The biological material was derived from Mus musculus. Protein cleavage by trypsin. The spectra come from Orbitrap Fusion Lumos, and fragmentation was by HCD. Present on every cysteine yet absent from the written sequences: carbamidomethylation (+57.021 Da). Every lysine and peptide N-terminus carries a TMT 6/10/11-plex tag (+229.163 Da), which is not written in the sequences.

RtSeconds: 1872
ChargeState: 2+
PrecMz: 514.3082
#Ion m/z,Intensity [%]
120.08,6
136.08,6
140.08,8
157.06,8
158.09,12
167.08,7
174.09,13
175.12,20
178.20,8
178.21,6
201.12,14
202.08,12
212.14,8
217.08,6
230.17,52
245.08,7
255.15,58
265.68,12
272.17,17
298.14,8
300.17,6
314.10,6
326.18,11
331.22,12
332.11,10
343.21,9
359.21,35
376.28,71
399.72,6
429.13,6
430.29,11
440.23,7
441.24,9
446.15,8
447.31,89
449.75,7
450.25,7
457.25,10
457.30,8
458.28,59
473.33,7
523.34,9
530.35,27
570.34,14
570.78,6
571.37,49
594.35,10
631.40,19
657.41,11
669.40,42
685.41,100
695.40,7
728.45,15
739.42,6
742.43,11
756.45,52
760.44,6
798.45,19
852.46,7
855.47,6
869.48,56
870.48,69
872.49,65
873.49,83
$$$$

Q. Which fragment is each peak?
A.
158.09: y1-NH3
175.12: y1
230.17: whole tag
255.15: y2-NH3
272.17: y2
326.18: y3-NH3
331.22: a1
343.21: y3
359.21: b1
430.29: a2
440.23: y4-NH3
457.25: y4
458.28: b2
570.34: y5
571.37: b3
657.41: a4
669.40: y6
685.41: b4
728.45: a5
739.42: b5-NH3
756.45: b5

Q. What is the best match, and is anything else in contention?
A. EVINAPR (confidence 0.99)

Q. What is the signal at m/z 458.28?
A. m/z: 458.28 | Ion: b2 | Description: the first 2 residues (EV), charge 1+